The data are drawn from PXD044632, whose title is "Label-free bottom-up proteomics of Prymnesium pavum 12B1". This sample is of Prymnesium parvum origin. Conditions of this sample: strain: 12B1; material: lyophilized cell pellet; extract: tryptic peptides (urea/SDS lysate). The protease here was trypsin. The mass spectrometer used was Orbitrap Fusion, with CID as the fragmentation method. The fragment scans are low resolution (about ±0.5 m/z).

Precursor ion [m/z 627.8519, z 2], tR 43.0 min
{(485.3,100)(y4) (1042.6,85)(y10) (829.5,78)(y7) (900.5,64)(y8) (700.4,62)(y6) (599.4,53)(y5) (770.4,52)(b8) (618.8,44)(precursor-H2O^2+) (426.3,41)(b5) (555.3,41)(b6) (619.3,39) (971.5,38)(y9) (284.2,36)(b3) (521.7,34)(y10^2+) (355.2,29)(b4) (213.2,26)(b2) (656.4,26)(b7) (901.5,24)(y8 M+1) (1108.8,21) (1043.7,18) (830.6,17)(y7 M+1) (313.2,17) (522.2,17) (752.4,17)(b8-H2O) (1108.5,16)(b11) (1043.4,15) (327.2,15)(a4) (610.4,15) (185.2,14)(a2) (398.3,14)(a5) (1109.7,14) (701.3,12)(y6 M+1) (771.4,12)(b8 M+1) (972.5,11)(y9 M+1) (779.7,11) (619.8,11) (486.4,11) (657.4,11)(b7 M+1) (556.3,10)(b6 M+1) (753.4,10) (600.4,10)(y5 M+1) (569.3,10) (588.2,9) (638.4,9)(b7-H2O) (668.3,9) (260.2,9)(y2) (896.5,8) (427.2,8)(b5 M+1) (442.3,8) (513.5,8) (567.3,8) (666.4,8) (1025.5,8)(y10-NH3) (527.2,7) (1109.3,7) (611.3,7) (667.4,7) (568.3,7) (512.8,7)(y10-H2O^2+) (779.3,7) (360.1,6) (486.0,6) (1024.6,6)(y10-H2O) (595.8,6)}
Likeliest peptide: VIAAAETNPQLK (0.99)
PTMs: none; Chemical formula: C55H95N15O18; Calculated mass: 1253.6980 Da; Explained intensity: 76%; Bond coverage: 9 of 11; Protein: MHD domain-containing protein (AB1Y20_016692, A0AB34IBF9); Observed mass: 1253.689 Da; Stretches of unproven order: V1-I2, P9-Q10